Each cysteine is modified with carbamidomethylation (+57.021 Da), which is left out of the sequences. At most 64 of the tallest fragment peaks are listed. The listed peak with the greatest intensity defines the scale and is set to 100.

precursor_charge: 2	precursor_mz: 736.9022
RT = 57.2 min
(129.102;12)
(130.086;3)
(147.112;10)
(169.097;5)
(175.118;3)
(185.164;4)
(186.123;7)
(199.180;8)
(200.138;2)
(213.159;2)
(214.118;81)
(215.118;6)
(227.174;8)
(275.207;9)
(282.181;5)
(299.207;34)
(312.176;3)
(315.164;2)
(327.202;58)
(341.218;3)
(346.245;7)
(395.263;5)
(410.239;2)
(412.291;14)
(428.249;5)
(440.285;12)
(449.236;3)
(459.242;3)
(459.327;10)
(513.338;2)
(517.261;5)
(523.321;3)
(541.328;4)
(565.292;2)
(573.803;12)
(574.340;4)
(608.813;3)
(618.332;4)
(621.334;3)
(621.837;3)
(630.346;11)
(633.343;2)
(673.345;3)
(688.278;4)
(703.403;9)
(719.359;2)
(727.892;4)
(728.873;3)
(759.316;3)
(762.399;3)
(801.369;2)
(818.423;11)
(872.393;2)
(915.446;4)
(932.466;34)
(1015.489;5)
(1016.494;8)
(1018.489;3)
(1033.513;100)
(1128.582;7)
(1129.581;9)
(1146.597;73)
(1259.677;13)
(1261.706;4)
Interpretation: GGVILTNDEDLAKK
Est. probability: 99%
Molecular formula: C63H109N17O23 | Theoretical neutral mass: 1471.7882 Da | Precursor error: +1.1 ppm | Bonds covered: 10 of 13 | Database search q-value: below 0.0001 | Residues whose order the peaks leave open: G1-V3, E9-D10
Annotated peaks: 147.11 = y1+, 275.21 = y2+, 346.25 = y3+, 459.33 = y4+, 703.40 = y6+, 818.42 = y7+, 932.47 = y8+, 1033.51 = y9+, 517.26 = y9++, 1146.60 = y10+, 573.80 = y10++, 1259.68 = y11+, 630.35 = y11++, 214.12 = b3+, 327.20 = b4+, 440.29 = b5+, 541.33 = b6+, 129.10 = y1-H2O+, 130.09 = y1-NH3+, 915.45 = y8-NH3+, 1016.49 = y9-NH3+, 1128.58 = y10-H2O+, 565.29 = y10-NH3++, 621.33 = y11-H2O++, 621.84 = y11-NH3++, 523.32 = b6-H2O+, 186.12 = a3+, 299.21 = a4+, 412.29 = a5+, 513.34 = a6+, 727.89 = p-H2O++, 185.16 = int. VI-CO, 199.18 = int. IL-CO, 200.14 = int. AK, 213.16 = int. VI, 227.17 = int. IL, 428.25 = int. DLAK, 1129.58 = y10-H2O+ M+1

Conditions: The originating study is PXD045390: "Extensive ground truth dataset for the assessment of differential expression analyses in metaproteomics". Peptides were produced with trypsin as the protease. How were the spectra acquired? On Orbitrap Exploris 480, using HCD.